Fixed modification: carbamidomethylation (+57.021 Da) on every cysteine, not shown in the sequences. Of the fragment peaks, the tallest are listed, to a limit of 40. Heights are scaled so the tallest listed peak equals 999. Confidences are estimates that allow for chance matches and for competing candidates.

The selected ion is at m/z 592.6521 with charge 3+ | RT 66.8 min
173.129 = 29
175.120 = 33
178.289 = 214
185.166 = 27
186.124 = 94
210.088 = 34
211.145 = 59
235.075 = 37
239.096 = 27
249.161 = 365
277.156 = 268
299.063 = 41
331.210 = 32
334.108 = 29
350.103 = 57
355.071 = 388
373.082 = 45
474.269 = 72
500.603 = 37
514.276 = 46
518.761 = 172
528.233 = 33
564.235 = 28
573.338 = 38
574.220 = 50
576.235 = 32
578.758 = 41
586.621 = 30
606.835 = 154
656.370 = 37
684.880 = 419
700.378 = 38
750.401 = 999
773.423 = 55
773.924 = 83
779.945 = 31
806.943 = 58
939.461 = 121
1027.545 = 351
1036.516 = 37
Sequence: YLMGVGKPEDLVE(+14.02)GVR [90%]
Modified residues: methylation on E13
Theoretical neutral mass: 1774.9288 Da
Share of listed intensity explained: 63%
Bonds covered: 10 of 15
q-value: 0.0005
Protein: Queuine tRNA-ribosyltransferase (tgt, P0A849)
Location: 242-257
Protein's organism: Escherichia coli
Residues whose order the peaks leave open: G6-K7, P8-L11, G14-V15
Peak labels:
ion	m/z
y1	175.120
y3	331.210
y4	474.269
y5	573.338
y9	1027.545
y9 2+	514.276
y11 2+	606.835
y12 2+	656.370
y13 2+	684.880
y14 2+	750.401
y14 3+	500.603
y15 2+	806.943
b2	277.156
a2	249.161
int. GK	186.124

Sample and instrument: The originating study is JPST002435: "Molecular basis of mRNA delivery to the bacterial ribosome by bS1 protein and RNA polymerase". The sample was prepared from Escherichia coli. Conditions of this sample: fraction: peptide SEC fraction 9. Proteins were subjected to digestion with trypsin. Instrument = Orbitrap Fusion Lumos; fragmentation = HCD.